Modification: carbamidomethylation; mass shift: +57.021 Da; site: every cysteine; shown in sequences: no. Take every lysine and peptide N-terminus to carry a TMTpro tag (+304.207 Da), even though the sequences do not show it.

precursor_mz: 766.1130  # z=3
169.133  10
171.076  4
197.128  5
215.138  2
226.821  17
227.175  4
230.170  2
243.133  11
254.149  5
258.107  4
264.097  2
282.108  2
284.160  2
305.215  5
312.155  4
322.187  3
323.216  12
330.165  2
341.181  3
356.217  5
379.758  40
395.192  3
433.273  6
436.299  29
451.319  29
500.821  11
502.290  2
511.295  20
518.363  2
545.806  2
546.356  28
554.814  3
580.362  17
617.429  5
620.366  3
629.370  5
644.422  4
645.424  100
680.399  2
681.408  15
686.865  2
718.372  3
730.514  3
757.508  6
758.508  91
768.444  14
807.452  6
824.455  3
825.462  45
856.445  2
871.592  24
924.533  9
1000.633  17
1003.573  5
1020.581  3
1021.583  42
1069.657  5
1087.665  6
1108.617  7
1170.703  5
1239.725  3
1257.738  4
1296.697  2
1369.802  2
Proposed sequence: GALVILESTSPVGSTEK, 99%
Modified residues: only the fixed ones | Share of listed intensity explained: 77% | Bonds covered: 15 of 16
Fragment matches: 169.133 is int PV-CO, 197.128 is int PV, 215.138 is int LE-CO, 227.175 is int IL, 243.133 is int LE, 254.149 is int PVG, 284.160 is int SPV, 305.215 is whole tag, 312.155 is int LES-H2O, 330.165 is int LES, 341.181 is int SPVG, 356.217 is int ILE, 433.273 is b2, 451.319 is y1, 502.290 is y7-H2O++, 511.295 is y7++, 518.363 is a3, 545.806 is y8-H2O++, 546.356 is b3, 554.814 is y8++, 580.362 is y2, 617.429 is a4, 645.424 is b4, 681.408 is y3, 730.514 is a5, 758.508 is b5, 768.444 is y4, 807.452 is y5-H2O, 825.462 is y5, 871.592 is b6, 924.533 is y6, 1000.633 is b7, 1003.573 is y7-H2O, 1021.583 is y7, 1069.657 is b8-H2O, 1087.665 is b8, 1108.617 is y8, 1170.703 is b9-H2O, 1257.738 is b10-H2O, 1296.697 is y10

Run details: The sample was digested using trypsin. The instrument was Orbitrap Fusion Lumos.